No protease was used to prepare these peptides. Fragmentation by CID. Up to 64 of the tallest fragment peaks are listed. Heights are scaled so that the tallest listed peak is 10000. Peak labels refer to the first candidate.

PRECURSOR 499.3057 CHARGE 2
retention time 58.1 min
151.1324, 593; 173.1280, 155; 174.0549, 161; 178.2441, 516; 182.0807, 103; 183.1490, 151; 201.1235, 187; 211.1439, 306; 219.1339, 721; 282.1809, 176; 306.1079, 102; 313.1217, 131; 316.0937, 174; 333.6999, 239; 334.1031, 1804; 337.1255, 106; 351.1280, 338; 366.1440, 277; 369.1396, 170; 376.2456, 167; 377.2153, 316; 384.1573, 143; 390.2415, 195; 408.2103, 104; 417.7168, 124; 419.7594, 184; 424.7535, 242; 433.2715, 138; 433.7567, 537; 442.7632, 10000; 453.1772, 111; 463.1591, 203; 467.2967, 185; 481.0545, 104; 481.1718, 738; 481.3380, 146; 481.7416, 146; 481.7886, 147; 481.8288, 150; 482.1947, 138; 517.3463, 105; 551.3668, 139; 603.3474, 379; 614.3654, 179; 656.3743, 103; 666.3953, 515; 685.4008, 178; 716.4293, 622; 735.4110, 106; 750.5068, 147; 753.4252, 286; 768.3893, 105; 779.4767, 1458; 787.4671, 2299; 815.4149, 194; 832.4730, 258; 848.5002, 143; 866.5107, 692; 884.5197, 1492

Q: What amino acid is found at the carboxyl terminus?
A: Leucine or isoleucine (L/I)

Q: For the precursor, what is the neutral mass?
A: The value is 996.597 Da, the product of (m/z − 1.00728) and 2.

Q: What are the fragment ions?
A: 442.7632 = y8++; 787.4671 = y7; 884.5197 = y8; 779.4767 = b7; 219.1339 = y2; 866.5107 = b8; 716.4293 = y6; 433.7567 = b8++; 666.3953 = b6; 603.3474 = y5; 211.1439 = b2; 424.7535 = b8-H2O++; 333.6999 = b6++; 390.2415 = b7++; 201.1235 = y2-H2O; 282.1809 = b3; 183.1490 = a2; 848.5002 = b8-H2O; 551.3668 = b5

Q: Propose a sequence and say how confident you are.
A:
1. IPALRDISI, confident, 99%

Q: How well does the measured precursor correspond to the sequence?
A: The mass error is +0.1 ppm, as the calculated m/z is 499.3057.

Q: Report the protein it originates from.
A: Phosphatidylinositol N-acetylglucosaminyltransferase subunit P (PIGP, P57054), residues 132 to 140.